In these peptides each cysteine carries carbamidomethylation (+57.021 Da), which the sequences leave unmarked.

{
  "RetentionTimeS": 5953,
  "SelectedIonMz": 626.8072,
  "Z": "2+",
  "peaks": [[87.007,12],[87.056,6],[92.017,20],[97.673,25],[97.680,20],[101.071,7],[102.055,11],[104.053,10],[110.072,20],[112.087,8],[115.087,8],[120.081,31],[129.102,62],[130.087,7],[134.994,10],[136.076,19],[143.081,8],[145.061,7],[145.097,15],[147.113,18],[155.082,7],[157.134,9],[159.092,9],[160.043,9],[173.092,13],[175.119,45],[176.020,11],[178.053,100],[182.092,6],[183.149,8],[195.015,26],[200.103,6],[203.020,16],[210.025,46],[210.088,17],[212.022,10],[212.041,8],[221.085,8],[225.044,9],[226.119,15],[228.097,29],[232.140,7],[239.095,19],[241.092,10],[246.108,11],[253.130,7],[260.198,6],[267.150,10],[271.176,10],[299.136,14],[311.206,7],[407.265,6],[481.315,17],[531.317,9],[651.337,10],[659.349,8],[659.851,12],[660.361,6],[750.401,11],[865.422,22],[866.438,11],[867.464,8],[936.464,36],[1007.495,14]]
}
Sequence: GSTAADVDEFLK 99%
Elemental formula: C54H85N13O21
Mass error: +1.2 ppm
Share of listed intensity explained: 30%
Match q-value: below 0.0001
Protein's organism: Leishmania tarentolae
Observed mass: 1251.600 Da
Order not shown by the fragments: G1-S2, D8-E9
Matched peaks: 129.10 y1-H2O, 936.46 y8, 120.08 imm(F), 228.10 b3-H2O, 865.42 y7, 147.11 y1, 1007.50 y9, 299.14 b4-H2O, 750.40 y6, 246.11 b3, 102.06 imm(E), 651.34 y5, 145.06 b2, 130.09 y1-NH3, 407.27 y3, 260.20 y2

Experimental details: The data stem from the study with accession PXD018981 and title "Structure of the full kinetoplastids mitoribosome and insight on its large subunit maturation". The study covers Leishmania tarentolae and Trypanosoma cruzi cruzi. The proteins underwent trypsin digestion. Spectra were recorded on Q Exactive using HCD fragmentation.